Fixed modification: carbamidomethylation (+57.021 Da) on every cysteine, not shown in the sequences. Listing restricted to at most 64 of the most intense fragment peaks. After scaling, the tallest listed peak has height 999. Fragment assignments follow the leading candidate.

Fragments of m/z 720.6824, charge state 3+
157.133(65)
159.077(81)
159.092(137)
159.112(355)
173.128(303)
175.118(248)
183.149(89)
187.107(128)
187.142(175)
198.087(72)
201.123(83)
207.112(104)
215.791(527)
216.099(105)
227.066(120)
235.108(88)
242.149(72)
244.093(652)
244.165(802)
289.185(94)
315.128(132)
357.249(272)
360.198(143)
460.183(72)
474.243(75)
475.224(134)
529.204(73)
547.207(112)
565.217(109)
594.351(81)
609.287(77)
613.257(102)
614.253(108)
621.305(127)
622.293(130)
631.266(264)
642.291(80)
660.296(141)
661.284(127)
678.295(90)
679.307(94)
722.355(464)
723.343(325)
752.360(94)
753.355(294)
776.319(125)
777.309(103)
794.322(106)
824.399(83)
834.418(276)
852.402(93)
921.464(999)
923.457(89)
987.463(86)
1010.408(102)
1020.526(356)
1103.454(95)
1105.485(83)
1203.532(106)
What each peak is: 175.118 = y1 | 360.198 = y3 | 475.224 = y4 | 679.307 = y6 | 1203.532 = y10 | 987.463 = y18++ | 187.107 = b2 | 159.112 = a2
Proposed peptides:
#1 VSVGVLEDTGYTM(ox)LFGDANR, probable
Molecular formula: C93H146N24O33S
Theoretical neutral mass: 2159.0205 Da
Share of listed intensity explained: 12%
Bond coverage: 6 of 19
Protein: Transposon protein possible DNA segregation ATPase (SMU_208c, Q8DW67)
Location: 385-404
Protein's organism: Streptococcus mutans
Order not shown by the fragments: V1-S2, V3-G10, Y11-L14, F15-G16, A18-N19

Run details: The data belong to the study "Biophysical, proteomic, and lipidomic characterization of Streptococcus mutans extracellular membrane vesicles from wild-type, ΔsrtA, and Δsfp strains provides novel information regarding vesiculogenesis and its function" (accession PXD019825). Sample origin: Streptococcus mutans serotype C. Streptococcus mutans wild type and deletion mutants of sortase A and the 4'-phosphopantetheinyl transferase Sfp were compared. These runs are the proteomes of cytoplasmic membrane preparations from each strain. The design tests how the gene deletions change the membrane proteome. Conditions of this sample: material: cytoplasmic membrane; medium: Terleckyj defined medium; genotype: srtA deletion. Proteins were digested with trypsin. What were the spectra measured on? Q Exactive HF.